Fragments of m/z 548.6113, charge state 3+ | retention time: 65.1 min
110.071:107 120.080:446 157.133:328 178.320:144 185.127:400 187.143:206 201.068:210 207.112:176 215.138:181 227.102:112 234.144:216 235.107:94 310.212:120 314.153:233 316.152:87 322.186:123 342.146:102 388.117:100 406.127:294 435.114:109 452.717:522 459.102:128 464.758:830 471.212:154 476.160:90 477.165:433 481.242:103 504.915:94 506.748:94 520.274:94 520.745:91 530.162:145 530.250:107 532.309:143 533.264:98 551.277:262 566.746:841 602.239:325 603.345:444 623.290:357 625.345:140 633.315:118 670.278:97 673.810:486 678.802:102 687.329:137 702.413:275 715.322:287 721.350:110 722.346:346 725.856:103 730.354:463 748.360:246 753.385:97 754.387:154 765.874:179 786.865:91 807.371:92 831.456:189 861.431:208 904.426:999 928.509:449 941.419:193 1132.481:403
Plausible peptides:
1. LALTLC(nem)PSSHSSFR (firm, 99%)
PTMs: N-ethylmaleimide on C6 | Molecular formula: C72H114N20O22S | Calculated mass: 1642.8137 Da | Share of listed intensity explained: 40% | Protein: Acetyltransferase (FGENESH: predicted gene_10.114, A0A0K3CQF1) | Residues: 332-345 | Species: Rhodotorula toruloides | Measured neutral mass: 1642.812 Da
Interpreted peaks:
  110.07 immonium H
  120.08 immonium F
  157.13 a2
  185.13 b2
  322.19 y2
  452.72 y8^2
  566.75 y9^2
  623.29 y10^2
  633.32 y5
  673.81 y11^2
  721.35 y12-H2O^2
  730.35 y12^2
  765.87 y13^2
  807.37 y7
  904.43 y8
  1132.48 y9

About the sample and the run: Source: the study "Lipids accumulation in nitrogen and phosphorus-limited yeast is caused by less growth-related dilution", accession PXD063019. Species in the dataset: Yarrowia lipolytica and Rhodotorula toruloides. The digest was prepared with trypsin. Fragmented using HCD.